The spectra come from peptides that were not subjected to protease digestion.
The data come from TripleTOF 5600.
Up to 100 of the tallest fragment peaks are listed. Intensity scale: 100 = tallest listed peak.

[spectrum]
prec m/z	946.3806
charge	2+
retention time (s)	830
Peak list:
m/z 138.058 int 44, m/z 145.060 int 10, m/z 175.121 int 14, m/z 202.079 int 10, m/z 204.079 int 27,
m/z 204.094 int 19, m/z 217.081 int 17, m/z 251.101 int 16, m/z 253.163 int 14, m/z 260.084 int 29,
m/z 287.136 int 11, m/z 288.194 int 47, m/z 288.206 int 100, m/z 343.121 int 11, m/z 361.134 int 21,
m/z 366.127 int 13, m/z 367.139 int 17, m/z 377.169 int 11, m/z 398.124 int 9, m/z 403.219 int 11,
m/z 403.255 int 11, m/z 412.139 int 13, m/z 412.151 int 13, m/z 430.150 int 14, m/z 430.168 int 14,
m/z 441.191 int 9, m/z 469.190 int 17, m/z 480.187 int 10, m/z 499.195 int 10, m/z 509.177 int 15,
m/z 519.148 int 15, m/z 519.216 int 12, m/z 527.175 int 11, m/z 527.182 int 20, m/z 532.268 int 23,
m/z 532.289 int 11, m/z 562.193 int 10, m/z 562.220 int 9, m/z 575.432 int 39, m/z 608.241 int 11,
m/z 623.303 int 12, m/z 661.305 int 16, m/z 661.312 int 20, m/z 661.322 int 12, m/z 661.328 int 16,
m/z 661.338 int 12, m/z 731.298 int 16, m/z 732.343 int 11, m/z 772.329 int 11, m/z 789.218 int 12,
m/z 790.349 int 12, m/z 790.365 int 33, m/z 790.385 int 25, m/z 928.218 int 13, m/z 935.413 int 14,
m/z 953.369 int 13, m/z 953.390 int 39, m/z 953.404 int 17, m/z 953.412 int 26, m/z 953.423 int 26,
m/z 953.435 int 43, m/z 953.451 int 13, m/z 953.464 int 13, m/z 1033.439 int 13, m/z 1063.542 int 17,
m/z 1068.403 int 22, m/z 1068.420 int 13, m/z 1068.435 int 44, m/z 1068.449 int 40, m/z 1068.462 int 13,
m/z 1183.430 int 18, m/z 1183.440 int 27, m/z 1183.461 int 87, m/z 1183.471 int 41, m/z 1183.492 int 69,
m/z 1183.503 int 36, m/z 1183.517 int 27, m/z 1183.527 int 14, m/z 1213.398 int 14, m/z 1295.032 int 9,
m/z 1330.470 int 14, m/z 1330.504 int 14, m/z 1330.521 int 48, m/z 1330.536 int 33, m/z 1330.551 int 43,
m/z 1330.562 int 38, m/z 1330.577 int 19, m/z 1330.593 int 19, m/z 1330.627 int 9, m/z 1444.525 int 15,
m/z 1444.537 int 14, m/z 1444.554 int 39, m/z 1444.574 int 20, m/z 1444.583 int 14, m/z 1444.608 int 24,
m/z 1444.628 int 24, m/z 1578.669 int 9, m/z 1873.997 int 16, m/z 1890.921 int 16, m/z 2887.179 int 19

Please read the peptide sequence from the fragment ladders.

The precursor's neutral mass is 1890.747 Da, given m/z 946.3806 and charge 2+.

y series read C-terminus first; origin at water plus a proton (19.018):
y1 175.121: +156.103 = R
y2 288.206: +113.085 = L/I
y4 532.268: +244.062 = a gap, perhaps D + E
y5 661.312: +129.044 = E
y6 790.365: +129.053 = E
y7 953.423: +163.058 = Y
y8 1068.449: +115.026 = D
y9 1183.471: +115.022 = D
y10 1330.536: +147.065 = F
y11 1444.583: +114.047 = N
Gap from the last y ion to MH+: 447.17 = a gap, not read here

b ladder, starting at 1.007 for a proton, read from the N-terminus:
b2 145.060: +144.053 = a gap, perhaps G + S
b3 260.084: +115.024 = D
b4 361.134: +101.050 = T
b6 562.220: +201.086 = a gap, perhaps N + S

Across the two ladders, b 361.134 to the complement of y 1444.583: 87.04 = S

What the steps support is [gap 144.053]DTSNFDDYEE[gap 244.062]LR; they leave the rest open. Read L as L or I.

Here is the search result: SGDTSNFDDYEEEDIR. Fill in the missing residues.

144.053 = SG (calculated 144.053)
244.062 = ED (calculated 244.070)
Total: 1890.739 Da calculated, 1890.747 Da from the precursor.

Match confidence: 0.99
What each peak is: y2 at 288.206, y9 at 1183.471, y8 at 1068.449, y6 at 790.365, y10 at 1330.536, b3 at 260.084, y7 at 953.423, y4 at 532.268, b4 at 361.134, y5 at 661.312, y11 at 1444.583, y7-H2O at 935.413, y1 at 175.121, b5-H2O at 430.150, b4-H2O at 343.121, b2 at 145.060, b6 at 562.220